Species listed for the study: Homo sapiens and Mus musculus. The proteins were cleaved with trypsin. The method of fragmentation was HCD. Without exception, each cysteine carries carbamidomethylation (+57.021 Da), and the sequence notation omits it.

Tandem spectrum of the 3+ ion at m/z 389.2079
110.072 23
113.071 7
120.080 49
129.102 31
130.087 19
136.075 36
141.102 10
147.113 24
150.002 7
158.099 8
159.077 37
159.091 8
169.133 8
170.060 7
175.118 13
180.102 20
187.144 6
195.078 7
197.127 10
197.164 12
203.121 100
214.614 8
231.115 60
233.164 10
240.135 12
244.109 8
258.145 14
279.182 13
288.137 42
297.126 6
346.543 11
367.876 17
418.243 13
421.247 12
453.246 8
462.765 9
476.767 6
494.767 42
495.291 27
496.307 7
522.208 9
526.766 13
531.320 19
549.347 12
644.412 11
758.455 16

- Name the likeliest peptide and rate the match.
  LM(ox)M(ox)NLLRDK
Probability correct: 99%

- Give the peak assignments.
  m/z 494.767: y(8)-CH4SO++
m/z 129.102: y(1)-H2O
m/z 147.113: y(1)
m/z 531.320: y(4)
m/z 130.087: y(1)-NH3
m/z 367.876: prec-CH4SO+++
m/z 758.455: y(6)
m/z 526.766: y(8)++
m/z 418.243: y(3)
m/z 421.247: y(7)-CH4SO++
m/z 644.412: y(5)
m/z 197.127: b(2)-CH4SO
m/z 522.208: b(4)
m/z 453.246: y(7)++

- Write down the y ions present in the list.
  y1, y3, y4, y5, y6, y7 and y8.

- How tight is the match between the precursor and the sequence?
  Since the calculated m/z is 389.2071, the error works out to +2.0 ppm.

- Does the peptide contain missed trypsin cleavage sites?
  No cut occurred after R7, so the count is 1.